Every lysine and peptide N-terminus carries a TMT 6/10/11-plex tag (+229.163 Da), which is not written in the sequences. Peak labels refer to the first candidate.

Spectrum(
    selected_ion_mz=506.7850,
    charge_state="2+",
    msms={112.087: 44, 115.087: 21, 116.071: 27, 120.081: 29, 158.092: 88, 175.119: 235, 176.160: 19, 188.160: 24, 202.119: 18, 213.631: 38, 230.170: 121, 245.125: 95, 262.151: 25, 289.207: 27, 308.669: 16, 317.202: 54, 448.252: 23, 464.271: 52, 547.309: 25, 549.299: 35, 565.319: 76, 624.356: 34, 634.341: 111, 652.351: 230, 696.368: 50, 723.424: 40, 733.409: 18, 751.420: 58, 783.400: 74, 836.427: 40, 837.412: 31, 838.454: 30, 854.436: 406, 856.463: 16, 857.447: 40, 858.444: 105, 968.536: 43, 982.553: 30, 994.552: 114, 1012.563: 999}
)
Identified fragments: y1 = 175.119, y2 = 262.151, y4 = 448.252, y5 = 549.299, y6 = 696.368, b1 = 317.202, b2 = 464.271, b3 = 565.319, b4 = 652.351, b5 = 751.420, b6 = 838.454, y1-NH3 = 158.092, y2-NH3 = 245.125, b3-H2O = 547.309, b4-H2O = 634.341, b5-H2O = 733.409, a1 = 289.207, a4 = 624.356, a5 = 723.424, precursor = 1012.563, immonium R-NH3 = 112.087, immonium F = 120.081, whole tag = 230.170
Top hit: SFTSVSR - firm, 99%
Modified residues: only the fixed ones | Molecular formula: C41[13C]4H74N11[15N]O14 | Calculated monoisotopic mass: 1011.5552 Da | Backbone bonds with an ion: 6 of 6 | Organism: Homo sapiens

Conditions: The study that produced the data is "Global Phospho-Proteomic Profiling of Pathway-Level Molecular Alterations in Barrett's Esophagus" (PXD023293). organism=Homo sapiens. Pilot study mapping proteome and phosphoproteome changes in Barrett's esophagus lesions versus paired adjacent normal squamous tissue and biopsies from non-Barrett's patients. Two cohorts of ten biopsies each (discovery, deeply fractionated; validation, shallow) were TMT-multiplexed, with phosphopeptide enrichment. The sample: material: esophageal biopsy; multiplexed: Barrett's esophagus, paired adjacent normal and non-Barrett's control biopsies. The enzyme used for digestion was trypsin. The spectra were recorded on Q Exactive HF-X. Processing: isotope clusters collapsed and converted to charge 1; other peaks left as measured.